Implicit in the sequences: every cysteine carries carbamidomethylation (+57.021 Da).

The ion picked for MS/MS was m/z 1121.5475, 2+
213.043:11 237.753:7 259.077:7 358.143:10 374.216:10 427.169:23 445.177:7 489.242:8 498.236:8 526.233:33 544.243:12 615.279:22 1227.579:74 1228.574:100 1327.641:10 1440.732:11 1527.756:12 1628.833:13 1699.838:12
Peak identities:
374.216	y3 +AQR
489.242	y4 +D
1227.579	y10
259.077	b2 +[-17.0265]-QM[+15.9949]
358.143	b3 +V
445.177	b4 +S
544.243	b5 +V
615.279	b6 +A
427.169	b4-H2O
526.233	b5-H2O
1228.574	y10 isotope
Sequence: [-17.0265]-QM[+15.9949]VSVATSLVPFLEHDDAQR
How sure: fairly high, 90%
Also possible: none found
Modifications: cyclisation to pyroglutamate on the N-terminus and oxidation on M2
Theoretical neutral mass: 2241.0736 Da
Precursor error: +3.1 ppm
Explained intensity: 78%
Cleavages seen: 8 of 19
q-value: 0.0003
Precursor neutral mass: 2241.080 Da
Order not shown by the fragments: Q1-M2, T7-V10, P11-D16, A18-R20

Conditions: The sample comes from Microbacterium sp. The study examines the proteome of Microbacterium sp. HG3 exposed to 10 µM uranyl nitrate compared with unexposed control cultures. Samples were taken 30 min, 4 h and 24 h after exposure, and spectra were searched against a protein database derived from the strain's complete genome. Conditions of this sample: strain: HG3. Peptides were produced with trypsin as the protease. These spectra were measured on Q Exactive HF.